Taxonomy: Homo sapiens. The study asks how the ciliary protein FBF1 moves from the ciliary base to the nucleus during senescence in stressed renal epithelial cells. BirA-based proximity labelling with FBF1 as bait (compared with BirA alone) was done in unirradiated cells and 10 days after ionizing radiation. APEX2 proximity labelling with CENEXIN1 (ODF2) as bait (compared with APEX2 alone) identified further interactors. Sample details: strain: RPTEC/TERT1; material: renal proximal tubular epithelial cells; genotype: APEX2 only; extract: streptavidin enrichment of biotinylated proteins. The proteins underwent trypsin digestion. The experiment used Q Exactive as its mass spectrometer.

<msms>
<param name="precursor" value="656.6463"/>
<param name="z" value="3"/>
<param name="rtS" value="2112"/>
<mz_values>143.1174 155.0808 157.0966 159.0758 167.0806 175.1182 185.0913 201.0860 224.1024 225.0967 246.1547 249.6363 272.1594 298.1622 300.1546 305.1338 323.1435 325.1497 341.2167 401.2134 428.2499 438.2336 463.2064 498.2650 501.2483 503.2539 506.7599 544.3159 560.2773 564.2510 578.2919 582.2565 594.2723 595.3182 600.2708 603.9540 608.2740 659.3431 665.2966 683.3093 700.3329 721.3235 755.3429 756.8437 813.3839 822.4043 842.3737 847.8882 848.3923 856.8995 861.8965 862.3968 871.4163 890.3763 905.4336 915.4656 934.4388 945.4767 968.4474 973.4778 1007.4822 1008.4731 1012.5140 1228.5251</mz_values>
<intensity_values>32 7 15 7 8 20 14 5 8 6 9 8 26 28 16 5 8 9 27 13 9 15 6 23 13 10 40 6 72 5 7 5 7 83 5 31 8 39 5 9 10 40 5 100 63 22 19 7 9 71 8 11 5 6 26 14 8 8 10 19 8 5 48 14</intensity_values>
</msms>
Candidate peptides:
1) TGPSLAGRPSSDSC(+57.02)PPPER	confident, 99%
Mods: carbamidomethylation on C14
Calculated monoisotopic mass: 1966.9167 Da
Cleavages seen: 12 of 18
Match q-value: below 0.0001
Organism: Homo sapiens
Observed mass: 1966.917 Da
Order not shown by the fragments: T1-G2, G7-R8, P9-D12, P17-E18
What each peak is: 175.1182 y1; 401.2134 y3; 498.2650 y4; 249.6363 y4^2; 595.3182 y5; 298.1622 y5^2; 755.3429 y6; 842.3737 y7; 1228.5251 y11; 721.3235 y13^2; 756.8437 y14^2; 813.3839 y15^2; 856.8995 y16^2; 905.4336 y17^2; 603.9540 y17^3; 159.0758 b2; 578.2919 y5-17; 847.8882 y16-18^2; 848.3923 y16-17^2; 325.1497 b4-18; 438.2336 b5-18; 155.0808 GP internal; 157.0966 PS-28 internal; 167.0806 PS-18 internal; 185.0913 PS internal; 272.1594 SLA internal